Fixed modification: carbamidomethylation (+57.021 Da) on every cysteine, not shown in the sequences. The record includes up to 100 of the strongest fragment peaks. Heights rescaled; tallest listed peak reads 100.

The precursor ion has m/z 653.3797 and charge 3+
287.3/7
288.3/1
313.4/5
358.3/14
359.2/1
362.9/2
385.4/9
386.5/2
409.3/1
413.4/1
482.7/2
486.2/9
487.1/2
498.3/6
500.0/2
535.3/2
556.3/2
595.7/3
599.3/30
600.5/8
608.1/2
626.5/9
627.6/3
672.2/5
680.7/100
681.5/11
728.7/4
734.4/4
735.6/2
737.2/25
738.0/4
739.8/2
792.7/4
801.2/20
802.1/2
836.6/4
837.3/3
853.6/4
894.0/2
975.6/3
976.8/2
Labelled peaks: y3 +PLR (385.4) | y4 +L (498.3) | y5 +Q (626.5) | y7 +NL (853.6) | y12(2+) (680.7) | y13(2+) +L (737.2) | y14(2+) +Q (801.2) | b2 +[Acetyl]-ML (287.3) | b3 +A (358.3) | b4 +Q (486.2) | b5 +L (599.3) | b3 iso1 (359.2) | y3 iso1 (386.5) | b4 iso1 (487.1) | b5 iso1 (600.5) | y5 iso1 (627.6)
Assignment: [Acetyl]-MLAQLPPALQNLQLPLR, 99%
PTMs: acetylation on the N-terminus
Chemical formula: C89H152N24O23S
Matched intensity: 77%
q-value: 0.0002
Residues whose order the peaks leave open: M1-L2, P6-Q10, N11-L12, P15-R17

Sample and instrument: Cleavage enzyme: trypsin. Instrument: LTQ Orbitrap Velos. Fragment tolerance: 0.5 m/z.